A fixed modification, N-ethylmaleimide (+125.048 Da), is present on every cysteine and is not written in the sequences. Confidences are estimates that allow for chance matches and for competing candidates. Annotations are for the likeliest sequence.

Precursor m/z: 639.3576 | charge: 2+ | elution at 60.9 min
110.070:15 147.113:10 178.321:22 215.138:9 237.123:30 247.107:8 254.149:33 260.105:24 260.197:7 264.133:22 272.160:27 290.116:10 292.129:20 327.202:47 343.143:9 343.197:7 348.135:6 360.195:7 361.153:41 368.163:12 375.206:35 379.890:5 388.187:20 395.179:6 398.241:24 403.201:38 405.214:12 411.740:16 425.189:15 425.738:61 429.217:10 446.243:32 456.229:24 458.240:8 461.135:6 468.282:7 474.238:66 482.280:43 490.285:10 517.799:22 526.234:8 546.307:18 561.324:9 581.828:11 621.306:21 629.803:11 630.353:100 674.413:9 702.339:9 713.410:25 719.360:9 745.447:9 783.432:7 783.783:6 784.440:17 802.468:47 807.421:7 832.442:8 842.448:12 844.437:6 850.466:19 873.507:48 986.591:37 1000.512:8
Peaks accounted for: 630.353 -> parent-H2O(2+), 873.507 -> y(9), 802.468 -> y(8), 986.591 -> y(10), 264.133 -> a(2), 388.187 -> b(3)-NH3, 292.129 -> b(2), 405.214 -> b(3), 147.113 -> y(1), 490.285 -> y(4), 745.447 -> y(7), 674.413 -> y(6), 561.324 -> y(5), 458.240 -> b(4)-H2O, 1000.512 -> b(10)-H2O, 260.197 -> y(2)
Ranking:
* QYLAGALATEIK (prob. 99%)
Modified residues: none
Chemical formula: C58H96N14O18
Matched intensity: 29%
Residues whose order the peaks leave open: Q1-Y2, T9-E10

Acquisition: Species in the dataset: Yarrowia lipolytica and Rhodotorula toruloides. The peptides result from digestion with trypsin. Ions fragmented via HCD.